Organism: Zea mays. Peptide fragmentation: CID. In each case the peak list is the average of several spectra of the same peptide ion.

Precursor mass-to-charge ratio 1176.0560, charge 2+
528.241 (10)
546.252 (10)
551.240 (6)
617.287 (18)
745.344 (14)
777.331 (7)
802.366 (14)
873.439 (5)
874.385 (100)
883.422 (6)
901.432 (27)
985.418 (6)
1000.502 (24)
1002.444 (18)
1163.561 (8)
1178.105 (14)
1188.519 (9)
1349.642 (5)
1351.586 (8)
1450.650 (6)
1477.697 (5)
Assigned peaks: 551.240 is y5, 777.331 is y7, 874.385 is y8, 1002.444 is y9, 1188.519 is y10, 1351.586 is y11, 1450.650 is y12, 546.252 is b5, 617.287 is b6, 745.344 is b7, 802.366 is b8, 901.432 is b9, 1000.502 is b10, 1163.561 is b11, 1349.642 is b12, 1477.697 is b13, 985.418 is y9-NH3, 528.241 is b5-H2O, 883.422 is b9-H2O, 873.439 is a9
Plausible peptides:
#1 DVMSLAQGVVYWQPPESAMDK (confidence 99%)
Mods: none; Chemical formula: C104H159N25O33S2; Explained intensity: 96%; Bonds covered: 11 of 20; Residues the ladder does not order: D1-L5, P15-E16, S17-K21